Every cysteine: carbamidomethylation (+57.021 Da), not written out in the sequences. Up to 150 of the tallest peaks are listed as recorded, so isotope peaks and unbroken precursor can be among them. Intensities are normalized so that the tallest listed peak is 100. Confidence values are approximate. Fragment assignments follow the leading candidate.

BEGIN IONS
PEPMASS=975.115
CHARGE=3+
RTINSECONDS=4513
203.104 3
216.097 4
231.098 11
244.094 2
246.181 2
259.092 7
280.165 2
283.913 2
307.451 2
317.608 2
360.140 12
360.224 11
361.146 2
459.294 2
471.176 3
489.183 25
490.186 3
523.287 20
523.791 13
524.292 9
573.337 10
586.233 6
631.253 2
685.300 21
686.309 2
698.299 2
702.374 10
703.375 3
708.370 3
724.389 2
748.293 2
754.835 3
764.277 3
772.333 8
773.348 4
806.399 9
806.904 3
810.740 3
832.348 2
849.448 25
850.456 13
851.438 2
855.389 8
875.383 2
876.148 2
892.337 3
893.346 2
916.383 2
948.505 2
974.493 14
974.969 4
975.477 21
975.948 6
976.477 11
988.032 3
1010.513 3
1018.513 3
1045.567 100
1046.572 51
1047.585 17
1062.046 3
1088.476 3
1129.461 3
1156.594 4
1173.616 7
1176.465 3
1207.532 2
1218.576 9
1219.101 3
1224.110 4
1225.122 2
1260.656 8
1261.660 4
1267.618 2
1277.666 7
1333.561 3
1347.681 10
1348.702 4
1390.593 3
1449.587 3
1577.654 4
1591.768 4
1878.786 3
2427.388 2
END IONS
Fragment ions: 246.181 -> y2, 360.224 -> y3, 459.294 -> y4, 573.337 -> y5, 702.374 -> y6, 849.448 -> y7, 948.505 -> y8, 1045.567 -> y9, 523.287 -> y9++, 1173.616 -> y10, 1260.656 -> y11, 1347.681 -> y12, 231.098 -> b2, 360.140 -> b3, 489.183 -> b4, 586.233 -> b5, 685.300 -> b6, 772.333 -> b7, 916.383 -> b9, 1333.561 -> b13, 1878.786 -> b18, 1156.594 -> y10-NH3, 471.176 -> b4-H2O, 1129.461 -> b12-H2O, 203.104 -> a2, 216.097 -> internal QS, 244.094 -> internal DQ, 259.092 -> internal EE, 361.146 -> b3 isotope, 490.186 -> b4 isotope, 523.791 -> y9++ isotope, 524.292 -> y9++ 2nd isotope, 686.309 -> b6 isotope, 703.375 -> y6 isotope, 850.456 -> y7 isotope, 1046.572 -> y9 isotope, 1261.660 -> y11 isotope
Shortlist: {"TEEEPVSGSSGSWDQSSQPVFENVNVK": 0.99}
Mods: none; Formula: C124H187N33O49; Share of listed intensity explained: 68%; Cleavages seen: 19 of 26; Protein: BRCA1-A complex subunit RAP80 (UIMC1, Q96RL1); Protein positions: 189-215; Organism: Homo sapiens; Precursor neutral mass: 2922.323 Da; Residues whose order the peaks leave open: T1-E2, G8-S9, S10-W13, D14-Q15, V26-K27

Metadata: The biological material was derived from Homo sapiens. The sample: strain: U2OS; treatment: untreated; time: 0 h; extract: His10-SUMO-2 conjugate purification (denaturing). Protease: trypsin. Fragmentation mode: HCD.